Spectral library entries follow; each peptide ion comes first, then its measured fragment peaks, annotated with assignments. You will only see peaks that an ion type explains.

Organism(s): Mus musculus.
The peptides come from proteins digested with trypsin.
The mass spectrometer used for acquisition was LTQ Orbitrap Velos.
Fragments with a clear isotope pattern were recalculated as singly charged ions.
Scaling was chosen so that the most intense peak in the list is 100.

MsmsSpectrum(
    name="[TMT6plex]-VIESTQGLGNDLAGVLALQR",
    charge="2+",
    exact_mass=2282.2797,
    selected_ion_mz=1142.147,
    mz=[112.088,175.119,230.170,242.151,286.150,301.244,303.177,329.239,341.221,414.327,416.260,442.323,487.298,543.375,571.367,658.397,699.446,731.452,741.429,756.470,759.454,827.508,859.506,887.507,940.595,944.524,1057.622,1114.650,1226.683,1228.690,1339.756,1343.716,1396.791,1507.824,1524.875,1527.827,1625.903,1712.945,1841.948,1955.036,2283.285],
    y=[6,34,99,6,12,66,11,100,7,11,12,40,11,8,51,30,7,6,6,13,9,11,5,20,73,26,11,7,14,5,6,11,28,6,5,6,19,22,7,11,52],
    annotation=["imm R-NH3","y1","intact tag","internal LQ","y2-NH3","a1","y2","b1","internal LAGV","a2","y3","b2","y4","a3","b3","b4","y6","a5","b5-H2O","y7","b5","y8","a6","b6","y9","b7","b8","b9","y12","b10","y13","b11","y14","y15-NH3","y15","b13","y16","y17","y18","y19","p"]
)
Probability: 99%

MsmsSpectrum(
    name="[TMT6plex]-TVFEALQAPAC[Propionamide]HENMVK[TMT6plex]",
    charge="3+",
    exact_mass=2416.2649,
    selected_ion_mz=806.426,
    mz=[101.071,110.071,230.170,242.148,312.113,331.218,343.141,376.275,430.286,475.342,577.350,606.382,656.321,706.395,720.426,777.433,849.468,890.519,986.530,1018.572,1089.609,1160.573,1231.609,1328.664,1399.705,1811.877],
    y=[14,27,24,7,7,11,9,57,12,24,11,17,10,38,55,100,63,64,67,76,96,13,7,93,29,12],
    annotation=["imm Q","imm H","intact tag","internal LQ","internal C[Propionamide]H","b1","internal PAC[Propionamide]","y1","b2","y2","b3","y3","y9-NH3²⁺","b4","y4","b5","y5","b6","y6","b7","b8","y7","y8","y9","y10","b14"]
)
Probability: 99%